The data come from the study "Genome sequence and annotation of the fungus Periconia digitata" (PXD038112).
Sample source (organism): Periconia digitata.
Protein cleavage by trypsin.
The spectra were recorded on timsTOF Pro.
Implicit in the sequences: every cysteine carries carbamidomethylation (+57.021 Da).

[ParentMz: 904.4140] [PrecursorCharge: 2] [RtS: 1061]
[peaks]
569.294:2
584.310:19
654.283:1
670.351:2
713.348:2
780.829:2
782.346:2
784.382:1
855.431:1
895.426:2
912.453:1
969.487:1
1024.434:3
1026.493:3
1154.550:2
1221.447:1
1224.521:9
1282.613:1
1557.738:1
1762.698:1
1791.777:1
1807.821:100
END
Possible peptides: {"SYGFAQQGGGAAEPPSAGR": "99%"}
Formula: C77H114N24O27; Bonds covered: 10 of 18; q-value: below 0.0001; Precursor neutral mass: 1806.813 Da; Order taken from the database: S1-Y2, G3-A5, P14-R19
Assigned peaks: precursor at 1807.821; y6 at 584.310; b13 at 1224.521; y12 at 1026.493; b11 at 1024.434; b7 at 782.346; y13 at 1154.550; y7 at 713.348; precursor-H2O^2 at 895.426; b6 at 654.283; y17 at 1557.738; y9 at 855.431; y8 at 784.382; y14 at 1282.613; y11 at 969.487; y10 at 912.453